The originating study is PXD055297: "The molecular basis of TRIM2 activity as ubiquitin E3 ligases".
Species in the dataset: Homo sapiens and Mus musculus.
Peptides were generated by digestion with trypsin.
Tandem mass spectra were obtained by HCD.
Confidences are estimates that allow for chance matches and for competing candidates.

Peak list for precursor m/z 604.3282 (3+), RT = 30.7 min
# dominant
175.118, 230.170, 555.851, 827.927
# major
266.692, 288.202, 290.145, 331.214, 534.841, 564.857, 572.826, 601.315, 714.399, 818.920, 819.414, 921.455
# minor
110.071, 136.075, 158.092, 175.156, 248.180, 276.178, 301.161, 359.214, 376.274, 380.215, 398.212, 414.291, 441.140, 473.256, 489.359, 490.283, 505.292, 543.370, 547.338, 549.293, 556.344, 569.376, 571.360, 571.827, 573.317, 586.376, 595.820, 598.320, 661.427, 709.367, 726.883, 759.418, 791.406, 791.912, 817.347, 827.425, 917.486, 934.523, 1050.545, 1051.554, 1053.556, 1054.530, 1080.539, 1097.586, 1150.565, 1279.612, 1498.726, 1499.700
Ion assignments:
175.118,y1 +R
266.692,y2++ +K[TMT6plex]
661.427,y3 +E
331.214,y3++
934.523,y6 +SAD
1097.586,y7 +Y
549.293,y7++
726.883,y10++ +NQI
359.214,b1 +[TMT6plex]-E
473.256,b2 +N
601.315,b3 +Q
714.399,b4 +I
1150.565,b8
1279.612,b9 +E
818.920,b10++ +K[TMT6plex]
158.092,y1-NH3
759.418,y4-NH3
380.215,y4-NH3++
917.486,y6-NH3
1080.539,y7-NH3
573.317,a3
598.320,precursor-H2O+++
136.075,immonium Y
230.170,intact tag
Match: [TMT6plex]-ENQIYSADEK[TMT6plex]R
Conf.: 99%
Also possible: nothing close
Modifications: a TMT 6/10/11-plex tag on the N-terminus and a TMT 6/10/11-plex tag on K10
Molecular formula: C72[13C]8H129N19[15N]2O26
Mass error: +0.1 ppm
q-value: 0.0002
Precursor neutral mass: 1809.963 Da
Order not shown by the fragments: S6-D8